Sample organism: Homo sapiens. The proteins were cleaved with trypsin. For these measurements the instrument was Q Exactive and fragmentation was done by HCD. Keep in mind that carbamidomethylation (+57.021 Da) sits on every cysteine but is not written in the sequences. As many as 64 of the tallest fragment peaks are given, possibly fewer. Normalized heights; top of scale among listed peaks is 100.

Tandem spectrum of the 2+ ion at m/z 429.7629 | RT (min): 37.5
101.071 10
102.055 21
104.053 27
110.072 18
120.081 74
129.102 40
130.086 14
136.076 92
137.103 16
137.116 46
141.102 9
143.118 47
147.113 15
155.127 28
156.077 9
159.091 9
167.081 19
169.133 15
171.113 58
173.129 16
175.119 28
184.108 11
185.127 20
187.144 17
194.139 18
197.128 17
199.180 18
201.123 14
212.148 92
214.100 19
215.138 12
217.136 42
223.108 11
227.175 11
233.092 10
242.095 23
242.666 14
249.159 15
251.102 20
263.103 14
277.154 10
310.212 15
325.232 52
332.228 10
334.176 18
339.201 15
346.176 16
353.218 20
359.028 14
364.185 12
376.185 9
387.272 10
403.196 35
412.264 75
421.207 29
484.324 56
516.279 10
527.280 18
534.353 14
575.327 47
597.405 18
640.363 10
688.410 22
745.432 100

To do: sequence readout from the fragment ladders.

The precursor sits at m/z 429.7629 with charge 2+, so the neutral mass is 857.511 Da.

y ions, from the C-terminus, starting at water plus a proton (19.018):
y1 155.127: +136.109 = K(+8.01)
y2 212.148: +57.021 = G
y3 325.232: +113.084 = L/I
y4 412.264: +87.032 = S
y5 575.327: +163.063 = Y
y6 688.410: +113.083 = L/I
y7 745.432: +57.022 = G
MH+ minus the last y ion: 113.09 = L/I

Matched to IGLYSLGK(+8.01), 857.510 Da calc. These steps cannot tell L from I.

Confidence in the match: almost certain
Peak labels:
136.08 Imm-Y
137.12 y1-H2O
143.12 a2
155.13 y1
171.11 b2
194.14 y2-H2O
212.15 y2
325.23 y3
334.18 int GLY
346.18 int LYS-H2O
364.19 int LYS
412.26 y4
421.21 int GLYS
516.28 b5-H2O
575.33 y5
688.41 y6
745.43 y7